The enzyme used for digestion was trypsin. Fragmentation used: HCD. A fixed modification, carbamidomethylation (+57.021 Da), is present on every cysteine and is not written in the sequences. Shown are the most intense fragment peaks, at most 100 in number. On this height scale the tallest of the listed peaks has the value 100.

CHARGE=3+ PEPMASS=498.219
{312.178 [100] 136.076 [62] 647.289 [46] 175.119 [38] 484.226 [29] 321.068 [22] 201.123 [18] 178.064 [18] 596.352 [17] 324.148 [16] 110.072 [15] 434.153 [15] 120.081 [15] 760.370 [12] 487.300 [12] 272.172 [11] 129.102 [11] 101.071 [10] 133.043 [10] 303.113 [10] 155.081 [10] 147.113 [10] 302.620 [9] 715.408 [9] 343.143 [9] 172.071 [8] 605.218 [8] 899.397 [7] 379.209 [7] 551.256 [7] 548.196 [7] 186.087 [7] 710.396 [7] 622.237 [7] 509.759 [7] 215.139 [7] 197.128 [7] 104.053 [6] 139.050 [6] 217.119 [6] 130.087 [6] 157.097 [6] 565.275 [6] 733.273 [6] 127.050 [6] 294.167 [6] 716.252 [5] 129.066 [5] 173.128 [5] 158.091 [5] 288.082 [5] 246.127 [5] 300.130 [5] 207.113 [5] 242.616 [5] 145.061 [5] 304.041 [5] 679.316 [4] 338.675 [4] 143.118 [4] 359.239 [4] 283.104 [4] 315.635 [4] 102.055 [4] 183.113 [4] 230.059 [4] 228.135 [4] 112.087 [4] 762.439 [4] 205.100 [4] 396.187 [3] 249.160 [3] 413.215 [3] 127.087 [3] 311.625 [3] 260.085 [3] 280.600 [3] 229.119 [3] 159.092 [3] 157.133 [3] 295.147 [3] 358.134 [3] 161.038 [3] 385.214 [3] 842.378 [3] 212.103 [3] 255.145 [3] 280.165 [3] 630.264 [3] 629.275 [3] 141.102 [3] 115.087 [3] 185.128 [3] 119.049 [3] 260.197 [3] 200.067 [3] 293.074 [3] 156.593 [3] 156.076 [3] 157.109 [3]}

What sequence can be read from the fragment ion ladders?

The precursor, m/z 498.219 with charge state 3+, has neutral mass 1491.635 Da.

y series | from C-terminus | start H2O + H+ (19.018):
y1 175.119: +156.101 = R
y2 312.178: +137.059 = H
y4 484.226: +172.048 = possibly D + G
y5 647.289: +163.063 = Y
y6 760.370: +113.081 = L/I
MH+ exceeds the last y ion by 732.27, corresponding to a stretch that the mass alone does not identify

Stepping through the b ions from the N-terminus, beginning from a proton (1.007):
b2 321.068: +320.061 = maybe C(+57.02) + C(+57.02)
b3 434.153: +113.085 = L/I
b4 548.196: +114.043 = N
b5 605.218: +57.022 = G
b6 733.273: +128.055 = Q

Putting the steps together: [320.061 Da]LNGQLY[172.048 Da]HR. This is not a full sequence. L is written for L/I.

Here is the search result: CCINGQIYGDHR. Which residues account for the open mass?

320.061 Da is C[Carbamidomethyl]C[Carbamidomethyl], whose residues add up to 320.061.
172.048 Da is GD, whose residues add up to 172.048.
Total: 1491.635 Da calculated, 1491.635 Da from the precursor.

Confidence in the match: 99%
Fragment annotation: 175.119: y1, 312.178: y2, 156.593: y2++, 484.226: y4, 242.616: y4++, 647.289: y5, 324.148: y5++, 760.370: y6, 321.068: b2, 434.153: b3, 548.196: b4, 605.218: b5, 733.273: b6, 157.109: y1-H2O, 158.091: y1-NH3, 294.167: y2-H2O, 295.147: y2-NH3, 205.100: y3-H2O++, 629.275: y5-H2O, 630.264: y5-NH3, 315.635: y5-NH3++, 716.252: b6-NH3, 133.043: a1, 293.074: a2, 172.071: internal-NG, 186.087: internal-GQ, 228.135: internal-IN, 300.130: internal-NGQ, 413.215: internal-INGQ, 101.071: imm. Q, 110.072: imm. H, 112.087: imm. R-NH3, 136.076: imm. Y